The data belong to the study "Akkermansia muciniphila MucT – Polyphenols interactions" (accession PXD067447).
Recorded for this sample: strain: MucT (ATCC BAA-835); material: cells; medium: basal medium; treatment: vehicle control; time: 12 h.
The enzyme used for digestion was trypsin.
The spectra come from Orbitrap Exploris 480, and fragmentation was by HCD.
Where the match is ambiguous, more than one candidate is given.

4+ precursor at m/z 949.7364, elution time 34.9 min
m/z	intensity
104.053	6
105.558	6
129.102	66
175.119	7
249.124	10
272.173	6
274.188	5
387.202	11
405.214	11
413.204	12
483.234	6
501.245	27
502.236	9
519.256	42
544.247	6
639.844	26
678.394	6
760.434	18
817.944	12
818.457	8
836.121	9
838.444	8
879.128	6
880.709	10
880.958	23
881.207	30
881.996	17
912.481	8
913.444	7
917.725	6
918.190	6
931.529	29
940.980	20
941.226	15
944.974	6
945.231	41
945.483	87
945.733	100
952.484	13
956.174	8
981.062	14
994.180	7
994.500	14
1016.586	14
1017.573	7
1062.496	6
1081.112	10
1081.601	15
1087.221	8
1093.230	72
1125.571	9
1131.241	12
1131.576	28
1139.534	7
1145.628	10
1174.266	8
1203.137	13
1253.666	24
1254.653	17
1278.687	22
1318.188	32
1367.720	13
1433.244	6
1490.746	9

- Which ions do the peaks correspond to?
  Imm-M: 104.05
y1: 175.12
a2: 249.12
b3-H2O: 387.20
b3: 405.21
int(PSLD): 413.20
b4-H2O: 501.25
b4-NH3: 502.24
b4: 519.26
int(PSLDM): 544.25
y11^2: 639.84
y13^2: 760.43
y14^2: 817.94
y22^3: 836.12
y7: 838.44
y23^3: 879.13
y31^4: 880.71
y31^4 isotope: 880.96
y31^4 2nd isotope: 881.21
y15^2: 882.00
b8-H2O: 913.44
y16^2: 931.53
parent-H2O^4: 945.23
parent-NH3^4: 945.48
parent-NH3^4 isotope: 945.73
y8: 952.48
y17^2: 981.06
y26^3: 994.18
y18^2: 1016.59
b9: 1062.50
y19^2: 1081.11
y29^3: 1093.23
y30^3: 1131.24
y30^3 isotope: 1131.58
y20^2: 1145.63
y21^2: 1203.14
y22^2: 1253.67
y11: 1278.69
y23^2: 1318.19
y24^2: 1367.72
y25^2: 1433.24
y26^2: 1490.75

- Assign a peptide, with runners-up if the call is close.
  EFKNPSLDMVETDEEAVVKDLKPTKNGQTYTIR (0.99)